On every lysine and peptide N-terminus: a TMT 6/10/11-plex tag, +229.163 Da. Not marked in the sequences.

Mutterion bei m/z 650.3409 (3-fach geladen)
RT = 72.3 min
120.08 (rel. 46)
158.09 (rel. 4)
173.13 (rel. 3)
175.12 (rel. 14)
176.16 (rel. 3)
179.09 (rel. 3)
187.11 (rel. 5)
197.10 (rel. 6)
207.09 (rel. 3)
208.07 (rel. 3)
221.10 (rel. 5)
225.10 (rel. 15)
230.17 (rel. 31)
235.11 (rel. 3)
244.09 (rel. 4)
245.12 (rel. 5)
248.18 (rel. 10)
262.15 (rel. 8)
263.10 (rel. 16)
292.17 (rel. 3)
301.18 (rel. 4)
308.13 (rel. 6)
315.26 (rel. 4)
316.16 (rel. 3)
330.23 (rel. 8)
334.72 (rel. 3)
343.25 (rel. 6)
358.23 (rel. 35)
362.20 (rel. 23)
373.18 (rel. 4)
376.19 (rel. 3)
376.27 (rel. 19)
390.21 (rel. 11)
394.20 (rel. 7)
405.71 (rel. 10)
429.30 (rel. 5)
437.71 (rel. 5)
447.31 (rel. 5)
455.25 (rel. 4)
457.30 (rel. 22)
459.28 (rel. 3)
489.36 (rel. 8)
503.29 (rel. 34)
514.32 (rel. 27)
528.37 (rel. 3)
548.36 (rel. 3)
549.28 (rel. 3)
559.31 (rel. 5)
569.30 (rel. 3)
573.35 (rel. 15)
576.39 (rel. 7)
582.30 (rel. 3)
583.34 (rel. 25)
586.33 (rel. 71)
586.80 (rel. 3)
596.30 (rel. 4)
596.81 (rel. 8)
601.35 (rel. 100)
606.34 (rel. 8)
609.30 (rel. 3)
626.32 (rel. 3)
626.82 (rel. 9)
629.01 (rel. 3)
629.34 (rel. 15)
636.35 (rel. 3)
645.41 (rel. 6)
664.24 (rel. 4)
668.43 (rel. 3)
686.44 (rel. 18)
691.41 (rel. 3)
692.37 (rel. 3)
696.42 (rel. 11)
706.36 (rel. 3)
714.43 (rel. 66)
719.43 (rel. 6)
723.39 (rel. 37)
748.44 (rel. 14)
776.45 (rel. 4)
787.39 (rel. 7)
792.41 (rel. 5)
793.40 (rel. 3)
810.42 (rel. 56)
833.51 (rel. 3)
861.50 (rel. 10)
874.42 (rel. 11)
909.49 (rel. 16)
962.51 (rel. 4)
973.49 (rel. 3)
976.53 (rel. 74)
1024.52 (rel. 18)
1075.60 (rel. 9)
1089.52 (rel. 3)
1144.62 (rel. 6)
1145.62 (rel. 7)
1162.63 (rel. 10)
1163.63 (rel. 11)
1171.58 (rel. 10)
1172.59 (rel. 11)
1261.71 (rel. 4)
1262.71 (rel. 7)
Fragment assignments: imm(F) = 120.08, y1-NH3 = 158.09, y1 = 175.12, VS internal = 187.11, SH-CO internal = 197.10, SH-H2O internal = 207.09, SH internal = 225.10, tag ion = 230.17, FD-CO internal = 235.11, y2-NH3 = 245.12, y2 = 262.15, FD internal = 263.10, a1 = 330.23, b1 = 358.23, y6-CH4SO^2 = 362.20, y3-NH3 = 373.18, IFD internal = 376.19, y3 = 390.21, y6^2 = 394.20, y7-CH4SO^2 = 405.71, a2 = 429.30, y7^2 = 437.71, b2 = 457.30, y4 = 503.29, b3 = 514.32, a4 = 573.35, b4-H2O = 583.34, y5-CH4SO = 586.33, b4 = 601.35, prec-CH4SO^3 = 629.01, a5 = 686.44, b5-H2O = 696.42, b5 = 714.43, y6-CH4SO = 723.39, y6 = 787.39, y7-CH4SO = 810.42, a6 = 833.51, b6 = 861.50, y7 = 874.42, y8-CH4SO = 909.49, y8 = 973.49, b7 = 976.53, y9-CH4SO = 1024.52, b8 = 1075.60, b9-H2O = 1144.62, b9-H2O+i = 1145.62, b9 = 1162.63, b9+i = 1163.63, y10-CH4SO = 1171.58, y10-CH4SO+i = 1172.59
Suggested sequence: QVGSIFDVSHM(ox)LQSR, 99%
Modified residues: oxidation on M11 | Calculated monoisotopic mass: 1948.0039 Da | Mass error: -1.6 ppm | Matched intensity: 79% | Backbone bonds with an ion: 13 of 14 | Measured neutral mass: 1948.001 Da

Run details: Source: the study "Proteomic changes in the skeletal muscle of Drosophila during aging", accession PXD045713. Organism of origin: Drosophila melanogaster. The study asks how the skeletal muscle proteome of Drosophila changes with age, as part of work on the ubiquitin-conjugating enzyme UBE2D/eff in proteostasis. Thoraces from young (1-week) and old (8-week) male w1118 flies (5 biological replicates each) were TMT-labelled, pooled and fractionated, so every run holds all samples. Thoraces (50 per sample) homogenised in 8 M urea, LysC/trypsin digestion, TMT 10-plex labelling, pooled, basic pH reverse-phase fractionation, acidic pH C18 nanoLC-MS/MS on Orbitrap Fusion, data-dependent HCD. Recorded for this sample: run type: fraction series; strain: w1118; material: thorax (skeletal muscle), male; mixed conditions: age 1 week and 8 weeks; fraction: 1. The proteins were cleaved with trypsin. Peptides were fragmented with HCD and the spectra were recorded on Orbitrap Fusion.